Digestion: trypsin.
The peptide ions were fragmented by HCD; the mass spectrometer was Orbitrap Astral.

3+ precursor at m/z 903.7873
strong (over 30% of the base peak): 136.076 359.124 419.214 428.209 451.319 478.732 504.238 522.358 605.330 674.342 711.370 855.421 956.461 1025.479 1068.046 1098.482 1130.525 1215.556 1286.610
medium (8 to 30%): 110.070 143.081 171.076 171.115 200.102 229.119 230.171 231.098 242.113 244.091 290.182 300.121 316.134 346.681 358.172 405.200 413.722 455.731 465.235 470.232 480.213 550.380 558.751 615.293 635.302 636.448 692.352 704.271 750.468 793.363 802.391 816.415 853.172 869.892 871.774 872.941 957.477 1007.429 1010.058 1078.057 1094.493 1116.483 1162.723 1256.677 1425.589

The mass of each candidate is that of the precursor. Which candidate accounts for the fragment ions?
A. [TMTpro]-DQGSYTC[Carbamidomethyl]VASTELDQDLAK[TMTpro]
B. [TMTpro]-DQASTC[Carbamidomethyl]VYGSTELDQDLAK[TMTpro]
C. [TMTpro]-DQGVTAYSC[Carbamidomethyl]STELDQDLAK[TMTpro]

A.

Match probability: 99%
Peak assignments: Imm-Y 136.076, y1 451.319, y2 522.358, b3 605.330, b4-H2O 674.342, b4 692.352, y4 750.468, b5 855.421, b6 956.461, b7-H2O 1098.482, b7 1116.483, b8 1215.556, b9 1286.610